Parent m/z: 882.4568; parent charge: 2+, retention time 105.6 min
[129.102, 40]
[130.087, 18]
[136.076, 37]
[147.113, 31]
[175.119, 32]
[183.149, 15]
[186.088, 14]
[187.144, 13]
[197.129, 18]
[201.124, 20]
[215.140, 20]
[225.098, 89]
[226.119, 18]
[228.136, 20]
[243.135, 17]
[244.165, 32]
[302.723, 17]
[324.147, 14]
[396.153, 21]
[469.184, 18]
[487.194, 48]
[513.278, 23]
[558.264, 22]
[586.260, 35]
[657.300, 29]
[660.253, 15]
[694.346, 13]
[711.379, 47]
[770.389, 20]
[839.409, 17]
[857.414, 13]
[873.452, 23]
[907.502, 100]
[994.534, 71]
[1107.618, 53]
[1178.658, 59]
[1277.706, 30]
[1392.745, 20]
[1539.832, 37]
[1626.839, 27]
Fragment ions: y9 907.50, b2 225.10, y10 994.53, y12 1178.66, y11 1107.62, b4 487.19, y7 711.38, y15 1539.83, b5 586.26, y1 175.12, b6 657.30, y16 1626.84, precursor-18^2+ 873.45, y5 513.28, a5 558.26, b7 770.39, int. LS 201.12, y14 1392.75, int. PV 197.13, b4-18 469.18, b8-18 839.41, b8 857.41, y7-17 694.35
Interpretation: HSFDVALSPVPTPGSPR
Posterior probability: 0.99
Modified residues: none
Formula: C79H122N22O24
Monoisotopic mass: 1762.9002 Da
Precursor error: -0.7 ppm
Species: Caenorhabditis elegans
Order not shown by the fragments: P9-V10, P11-T12, P13-P16

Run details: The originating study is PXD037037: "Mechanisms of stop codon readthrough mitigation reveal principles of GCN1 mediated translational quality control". The study covers Caenorhabditis elegans and Homo sapiens. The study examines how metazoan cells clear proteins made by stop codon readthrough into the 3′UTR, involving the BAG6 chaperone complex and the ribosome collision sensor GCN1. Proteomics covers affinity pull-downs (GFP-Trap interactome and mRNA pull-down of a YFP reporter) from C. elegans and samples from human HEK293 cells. Enzymatic digestion was performed using trypsin. The fragmentation method was HCD, and the measurements were made on Q Exactive HF.